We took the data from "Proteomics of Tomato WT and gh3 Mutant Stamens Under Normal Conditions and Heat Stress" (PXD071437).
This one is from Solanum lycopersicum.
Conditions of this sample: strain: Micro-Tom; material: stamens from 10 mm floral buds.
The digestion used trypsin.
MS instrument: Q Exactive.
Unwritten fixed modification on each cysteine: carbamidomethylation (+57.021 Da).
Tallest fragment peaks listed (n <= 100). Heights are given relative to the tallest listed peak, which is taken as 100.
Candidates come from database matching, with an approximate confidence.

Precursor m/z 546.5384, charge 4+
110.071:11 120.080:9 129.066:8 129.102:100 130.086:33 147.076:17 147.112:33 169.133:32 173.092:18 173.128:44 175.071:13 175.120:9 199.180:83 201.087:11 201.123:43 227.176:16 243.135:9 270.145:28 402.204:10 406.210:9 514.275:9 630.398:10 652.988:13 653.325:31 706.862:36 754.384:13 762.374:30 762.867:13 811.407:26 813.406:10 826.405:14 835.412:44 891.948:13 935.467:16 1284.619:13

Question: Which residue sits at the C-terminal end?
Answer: Lysine (K).

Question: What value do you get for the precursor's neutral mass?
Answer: 2182.124 Da, calculated as (m/z − 1.00728) × 4.

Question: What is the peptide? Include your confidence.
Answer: ILSSIEQKEESKGHEQNVK (near certain)

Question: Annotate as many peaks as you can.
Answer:
  110.071 imm H
  129.102 y1-H2O
  130.086 y1-NH3
  147.076 int. SS-CO
  147.112 y1
  173.128 int. LS-CO
  175.071 int. SS
  199.180 a2
  201.123 int. LS
  227.176 b2
  243.135 int. IE
  406.210 y7²⁺
  652.988 y17³⁺
  706.862 y12²⁺
  754.384 y6
  762.374 y13-NH3²⁺
  811.407 y7
  826.405 y14-H2O²⁺
  835.412 y14²⁺
  891.948 y15²⁺
  935.467 y16²⁺
  1284.619 y11

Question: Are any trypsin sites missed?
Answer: missed=2; after K8 and K12.

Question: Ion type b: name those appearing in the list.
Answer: b2.

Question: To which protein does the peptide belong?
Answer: 14-3-3 protein 7 (TFT7, P93212), residues 63 to 81 (shared; other genes: 1).

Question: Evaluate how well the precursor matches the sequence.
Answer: A theoretical m/z of 546.5380 puts the error at +0.7 ppm.